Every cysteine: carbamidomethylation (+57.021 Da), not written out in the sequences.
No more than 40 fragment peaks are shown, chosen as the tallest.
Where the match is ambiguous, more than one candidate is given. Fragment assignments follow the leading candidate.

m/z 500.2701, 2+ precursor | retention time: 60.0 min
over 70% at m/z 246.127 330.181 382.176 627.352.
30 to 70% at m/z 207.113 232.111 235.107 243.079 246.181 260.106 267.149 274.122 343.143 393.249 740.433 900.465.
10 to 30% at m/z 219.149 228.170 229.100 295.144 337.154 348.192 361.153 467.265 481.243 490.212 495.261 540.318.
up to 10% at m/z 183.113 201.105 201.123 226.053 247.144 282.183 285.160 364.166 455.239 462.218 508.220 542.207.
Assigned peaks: 228.17 = y2-H2O; 232.11 = a2; 246.18 = y2; 260.11 = b2; 330.18 = internal-ISF-H2O; 343.14 = internal-CIS-H2O; 348.19 = internal-ISF; 361.15 = internal-CIS; 364.17 = internal-SFF-H2O; 382.18 = internal-SFF; 393.25 = y3; 481.24 = internal-SFFV; 495.26 = internal-ISFF; 508.22 = internal-CISF; 540.32 = y4; 627.35 = y5; 740.43 = y6; 900.47 = y7
Likeliest peptide: VCISFFVK, 99%
Monoisotopic mass: 998.5259 Da; Precursor mass error: -0.3 ppm; Protein: EF-hand domain-containing family member C2 (LMXM_25_1460, E9AXM7); Location: 127-134; Precursor neutral mass: 998.526 Da

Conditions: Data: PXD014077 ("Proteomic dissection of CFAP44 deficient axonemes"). Species sampled: Leishmania mexicana MHOM/GT/2001/U1103. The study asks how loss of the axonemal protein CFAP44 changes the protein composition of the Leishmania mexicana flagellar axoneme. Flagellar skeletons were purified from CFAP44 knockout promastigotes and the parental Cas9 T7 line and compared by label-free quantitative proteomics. Sample details: strain: MHOM/GT/2001/U1103 Cas9 T7; material: flagellar skeletons (axonemes) of promastigotes; genotype: parental (Cas9 T7); extract: detergent- and salt-insoluble flagellar skeleton fraction. Digested with trypsin. Acquisition details: instrument Q Exactive, fragmentation HCD.